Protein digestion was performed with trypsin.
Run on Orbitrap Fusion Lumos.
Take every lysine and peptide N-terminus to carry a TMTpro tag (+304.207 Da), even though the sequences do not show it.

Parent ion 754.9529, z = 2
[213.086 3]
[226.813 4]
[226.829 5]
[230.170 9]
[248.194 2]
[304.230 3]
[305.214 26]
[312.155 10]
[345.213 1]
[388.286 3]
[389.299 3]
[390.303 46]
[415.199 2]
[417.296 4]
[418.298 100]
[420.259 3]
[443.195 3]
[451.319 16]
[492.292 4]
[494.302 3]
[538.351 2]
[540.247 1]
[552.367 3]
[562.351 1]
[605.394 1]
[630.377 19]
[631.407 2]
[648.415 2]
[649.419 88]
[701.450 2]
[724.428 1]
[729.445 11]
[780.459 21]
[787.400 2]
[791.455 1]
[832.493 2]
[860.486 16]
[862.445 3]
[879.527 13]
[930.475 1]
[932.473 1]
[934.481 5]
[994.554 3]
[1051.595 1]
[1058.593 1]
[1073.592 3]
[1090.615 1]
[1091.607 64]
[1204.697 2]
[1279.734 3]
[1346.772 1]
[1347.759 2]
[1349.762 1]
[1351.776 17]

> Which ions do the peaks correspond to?
213.086 (internal-PD) | 305.214 (cleaved tag) | 312.155 (internal-PDV) | 390.303 (a1) | 418.298 (b1) | 443.195 (internal-PDVM) | 451.319 (y1) | 540.247 (internal-PDVMP) | 552.367 (y2) | 630.377 (b3) | 631.407 (y3-H2O) | 649.419 (y3) | 701.450 (a4) | 729.445 (b4) | 780.459 (y4) | 832.493 (a5) | 860.486 (b5) | 879.527 (y5) | 994.554 (y6) | 1058.593 (b7) | 1073.592 (y7-H2O) | 1091.607 (y7)

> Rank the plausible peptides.
IPDVMPTK
Conf.: confident